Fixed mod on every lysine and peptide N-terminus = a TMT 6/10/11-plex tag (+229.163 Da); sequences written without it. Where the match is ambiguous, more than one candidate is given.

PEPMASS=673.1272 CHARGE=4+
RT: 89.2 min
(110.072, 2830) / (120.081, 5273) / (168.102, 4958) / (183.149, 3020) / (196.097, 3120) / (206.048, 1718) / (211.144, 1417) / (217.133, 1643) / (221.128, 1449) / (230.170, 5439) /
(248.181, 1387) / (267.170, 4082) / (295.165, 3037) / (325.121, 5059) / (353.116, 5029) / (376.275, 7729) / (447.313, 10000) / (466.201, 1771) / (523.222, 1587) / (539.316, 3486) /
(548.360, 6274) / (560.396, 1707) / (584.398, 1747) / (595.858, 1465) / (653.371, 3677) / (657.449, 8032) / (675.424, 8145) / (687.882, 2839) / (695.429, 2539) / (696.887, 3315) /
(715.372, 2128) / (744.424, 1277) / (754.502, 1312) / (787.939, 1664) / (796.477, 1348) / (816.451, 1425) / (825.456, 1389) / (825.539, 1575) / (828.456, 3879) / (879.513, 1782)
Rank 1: ALVAIGAHDLDSLSGPFTFTAK
Certainty: firm, 99%
Chemical formula: C118[13C]8H199N27[15N]2O35
Calculated mass: 2688.4892 Da
Explained intensity: 51%
Bond coverage: 13 of 21
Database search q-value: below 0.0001
Observed mass: 2688.480 Da
Order taken from the database: A1-A4, I5-G6, H8-D9, L13-G15, P16-F17
Ions assigned: 110.072 [imm. H]; 120.081 [imm. F]; 230.170 [tag ion]; 376.275 [y1]; 447.313 [y2]; 539.316 [b9^2]; 548.360 [y3]; 584.398 [b4]; 595.858 [b10^2]; 653.371 [b11^2]; 687.882 [b12-18^2]; 695.429 [y4]; 696.887 [b12^2]; 744.424 [b13-18^2]; 754.502 [b6]; 787.939 [b14-18^2]; 796.477 [y5]; 816.451 [b15-18^2]; 825.456 [b15^2]; 825.539 [b7]

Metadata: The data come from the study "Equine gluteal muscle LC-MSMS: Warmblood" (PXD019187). The sample was taken from Equus caballus. Snap-frozen gluteal muscle in RIPA buffer; FASP trypsin digest; C18 desalting; TMT10 labelling, pooled; OFFGEL fractionation into 12 fractions; EASY-nLC 1200 C18 nano-LC; Q Exactive HF-X, top 20 HCD. The sample: strain: Warmblood; material: gluteus medius muscle; mixed groups: myofibrillar myopathy and control horses in one TMT10 set; extract: RIPA buffer protein extract, tryptic peptides. Protease used: trypsin.